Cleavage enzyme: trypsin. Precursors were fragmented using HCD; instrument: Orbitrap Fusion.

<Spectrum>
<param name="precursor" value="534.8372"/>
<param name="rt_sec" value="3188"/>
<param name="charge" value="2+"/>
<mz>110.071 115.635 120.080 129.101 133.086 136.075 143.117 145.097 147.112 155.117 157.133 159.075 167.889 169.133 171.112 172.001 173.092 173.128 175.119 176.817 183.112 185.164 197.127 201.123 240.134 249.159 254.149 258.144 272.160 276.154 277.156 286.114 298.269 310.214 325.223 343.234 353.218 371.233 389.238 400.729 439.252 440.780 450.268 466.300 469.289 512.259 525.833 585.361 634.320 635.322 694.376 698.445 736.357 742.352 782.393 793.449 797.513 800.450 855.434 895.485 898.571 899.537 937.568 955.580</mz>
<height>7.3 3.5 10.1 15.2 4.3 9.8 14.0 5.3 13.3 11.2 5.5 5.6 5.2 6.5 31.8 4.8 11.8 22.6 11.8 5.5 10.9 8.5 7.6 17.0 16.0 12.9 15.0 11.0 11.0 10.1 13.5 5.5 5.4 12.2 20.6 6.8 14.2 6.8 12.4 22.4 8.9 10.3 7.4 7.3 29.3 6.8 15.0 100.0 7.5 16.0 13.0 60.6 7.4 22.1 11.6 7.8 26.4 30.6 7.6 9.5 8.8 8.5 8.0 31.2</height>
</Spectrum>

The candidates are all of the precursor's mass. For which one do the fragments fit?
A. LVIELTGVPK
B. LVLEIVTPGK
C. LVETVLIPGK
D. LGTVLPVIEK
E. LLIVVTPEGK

D

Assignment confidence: confident, 99%
Peak identities: 585.361 is y5, 698.445 is y6, 171.112 is b2, 955.580 is y9, 469.289 is y9-H2O^2, 797.513 is y7, 173.128 is int(TV-CO), 201.123 is int(TV), 129.101 is y1-H2O, 254.149 is b3-H2O, 525.833 is precursor-H2O^2, 353.218 is b4-H2O, 143.117 is a2, 147.112 is y1, 389.238 is y3, 310.214 is int(VLP), 258.144 is y2-H2O, 272.160 is b3, 183.112 is int(TV-H2O), 440.780 is y8-H2O^2, 276.154 is y2, 439.252 is int(PVIE), 898.571 is y8, 937.568 is y9-H2O, 197.127 is int(PV), 466.300 is b5-H2O, 343.234 is a4, 371.233 is b4, 169.133 is int(PV-CO), 159.075 is int(GT)